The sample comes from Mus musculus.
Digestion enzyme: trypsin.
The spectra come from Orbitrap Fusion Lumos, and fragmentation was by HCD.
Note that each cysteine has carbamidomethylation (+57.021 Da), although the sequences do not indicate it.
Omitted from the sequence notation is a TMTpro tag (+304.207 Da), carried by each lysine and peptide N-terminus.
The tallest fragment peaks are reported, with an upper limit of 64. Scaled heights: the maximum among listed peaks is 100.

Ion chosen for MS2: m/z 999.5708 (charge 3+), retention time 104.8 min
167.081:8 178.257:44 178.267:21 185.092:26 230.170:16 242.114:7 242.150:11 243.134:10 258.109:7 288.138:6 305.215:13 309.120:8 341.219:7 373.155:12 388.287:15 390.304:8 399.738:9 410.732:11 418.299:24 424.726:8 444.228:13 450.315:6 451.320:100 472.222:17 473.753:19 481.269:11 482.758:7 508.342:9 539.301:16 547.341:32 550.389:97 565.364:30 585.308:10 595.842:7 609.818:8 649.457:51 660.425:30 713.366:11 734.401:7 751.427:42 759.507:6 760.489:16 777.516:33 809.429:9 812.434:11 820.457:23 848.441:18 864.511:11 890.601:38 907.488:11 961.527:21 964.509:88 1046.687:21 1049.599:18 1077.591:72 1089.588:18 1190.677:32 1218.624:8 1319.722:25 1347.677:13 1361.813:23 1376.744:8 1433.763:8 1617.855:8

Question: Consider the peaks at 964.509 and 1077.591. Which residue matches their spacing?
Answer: A difference of 113.082 is observed; it matches leucine or isoleucine (L/I), residue mass 113.084.

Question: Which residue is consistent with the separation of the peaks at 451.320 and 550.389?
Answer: Here the gap is 99.069, a match for valine (V) with its residue mass of 99.068.

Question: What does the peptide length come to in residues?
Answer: 23 residues in total.

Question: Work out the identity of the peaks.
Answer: 451.320 is y1 +K | 550.389 is y2 +V | 649.457 is y3 +V | 777.516 is y4 +Q | 890.601 is y5 +L | 1046.687 is y7 +GV | 1361.813 is y10 +PSM | 418.299 is b1 +I | 547.341 is b2 +E | 660.425 is b3 +L | 820.457 is b4 +C | 907.488 is b5 +S | 964.509 is b6 +G | 1077.591 is b7 +L | 1190.677 is b8 +L | 1319.722 is b9 +E | 1376.744 is b10 +G | 1433.763 is b11 +G | 759.507 is y4-H2O | 760.489 is y4-NH3 | 1617.855 is b13-H2O | 390.304 is a1 | 1049.599 is a7 | 167.081 is int PS-H2O | 185.092 is int PS | 242.150 is int LQ | 243.134 is int EL | 288.138 is int MGV | 341.219 is int VLQ | 373.155 is int PSMG | 472.222 is int PSMGV | 585.308 is int PSMGVL | 305.215 is cleaved tag

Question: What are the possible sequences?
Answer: IELCSGLLEGGTTPSMGVLQVVK, probability 90%

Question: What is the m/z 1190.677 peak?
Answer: The ion b8 accounts for m/z 1190.677: the first 8 residues (IELCSGLL), charge 1+.

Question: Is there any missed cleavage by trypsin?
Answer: No.

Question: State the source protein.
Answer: Copper homeostasis protein cutC homolog (Cutc, Q9D8X1), residues 48 to 70.

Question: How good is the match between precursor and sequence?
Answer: The error is +10.8 ppm relative to the theoretical m/z of 999.5600.